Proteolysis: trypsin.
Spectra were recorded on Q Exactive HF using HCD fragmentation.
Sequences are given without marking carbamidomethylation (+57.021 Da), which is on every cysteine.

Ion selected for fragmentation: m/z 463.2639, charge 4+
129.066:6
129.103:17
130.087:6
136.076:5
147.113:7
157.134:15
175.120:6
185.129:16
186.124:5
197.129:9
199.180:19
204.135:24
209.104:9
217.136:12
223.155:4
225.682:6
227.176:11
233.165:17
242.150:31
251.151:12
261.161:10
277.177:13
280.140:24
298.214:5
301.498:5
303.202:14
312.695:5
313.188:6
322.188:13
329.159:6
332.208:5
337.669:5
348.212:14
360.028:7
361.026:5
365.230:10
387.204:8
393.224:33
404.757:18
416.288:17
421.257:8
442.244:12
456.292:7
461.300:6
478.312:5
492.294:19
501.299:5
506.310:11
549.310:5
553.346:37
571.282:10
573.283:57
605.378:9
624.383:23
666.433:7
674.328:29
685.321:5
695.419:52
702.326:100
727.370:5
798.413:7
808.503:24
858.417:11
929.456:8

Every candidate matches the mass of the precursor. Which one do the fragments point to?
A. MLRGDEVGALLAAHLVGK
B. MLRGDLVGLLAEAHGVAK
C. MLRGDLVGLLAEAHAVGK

MLRGDEVGALLAAHLVGK, option A.

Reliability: 99%
Peak labels:
702.33 → b6
573.28 → b5
695.42 → y7
553.35 → y5
393.22 → int(LAAH)
242.15 → int(GAL)
674.33 → a6
204.14 → y2
280.14 → int(AAH)
808.50 → y8
624.38 → y6
199.18 → int(LL-28)
404.76 → y8^2+
129.10 → y1-18
416.29 → y4
185.13 → int(AL)
157.13 → int(AL-28)
303.20 → y3
348.21 → y7^2+
277.18 → y5^2+
322.19 → int(AHL)
442.24 → int(LRGD)
251.15 → int(HL)
217.14 → a2
858.42 → b8
227.18 → int(LL)
209.10 → int(AH)
421.26 → int(AHLV)
929.46 → b9
147.11 → y1
329.16 → int(RGD)
130.09 → y1-17
461.30 → y9^2+
129.07 → int(GA)
186.12 → y2-18
298.21 → int(ALL)
312.70 → y6^2+
223.16 → int(HL-28)